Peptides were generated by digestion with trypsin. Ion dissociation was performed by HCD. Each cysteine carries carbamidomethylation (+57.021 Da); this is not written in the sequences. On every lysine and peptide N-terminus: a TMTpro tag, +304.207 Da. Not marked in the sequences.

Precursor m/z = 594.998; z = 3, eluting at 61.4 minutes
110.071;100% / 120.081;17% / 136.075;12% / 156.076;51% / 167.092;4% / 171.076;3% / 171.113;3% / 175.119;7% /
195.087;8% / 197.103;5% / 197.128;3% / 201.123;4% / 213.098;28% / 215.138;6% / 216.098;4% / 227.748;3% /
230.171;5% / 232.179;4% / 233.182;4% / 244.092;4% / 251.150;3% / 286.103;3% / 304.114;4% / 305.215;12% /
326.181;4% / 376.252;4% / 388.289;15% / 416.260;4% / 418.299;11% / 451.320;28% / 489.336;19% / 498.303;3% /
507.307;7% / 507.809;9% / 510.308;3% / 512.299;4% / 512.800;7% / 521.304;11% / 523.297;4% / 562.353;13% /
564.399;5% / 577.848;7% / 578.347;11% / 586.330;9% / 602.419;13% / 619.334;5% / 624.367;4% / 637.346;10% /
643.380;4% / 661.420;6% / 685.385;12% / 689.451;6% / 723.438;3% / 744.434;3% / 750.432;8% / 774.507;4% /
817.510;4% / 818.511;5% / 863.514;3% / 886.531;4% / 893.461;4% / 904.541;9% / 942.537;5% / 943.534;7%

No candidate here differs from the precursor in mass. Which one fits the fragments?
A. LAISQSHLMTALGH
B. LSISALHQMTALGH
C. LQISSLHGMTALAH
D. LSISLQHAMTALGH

Final answer: A, LAISQSHLMTALGH. Matching the b and y ions to the spectrum gives 11 for A, 5 for B, 2 for C and 5 for D.

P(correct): 99%
Assignments: 110.071 -> imm(H) | 156.076 -> y(1) | 171.113 -> internal-LG | 195.087 -> y(2)-H2O | 201.123 -> internal-IS | 213.098 -> y(2) | 216.098 -> internal-SQ | 251.150 -> internal-HL | 305.215 -> tag ion | 326.181 -> y(3) | 418.299 -> b(1) | 489.336 -> b(2) | 512.299 -> b(7)-H2O 2+ | 521.304 -> b(7) 2+ | 577.848 -> b(8) 2+ | 602.419 -> b(3) | 689.451 -> b(4) | 817.510 -> b(5) | 886.531 -> b(6)-H2O | 904.541 -> b(6)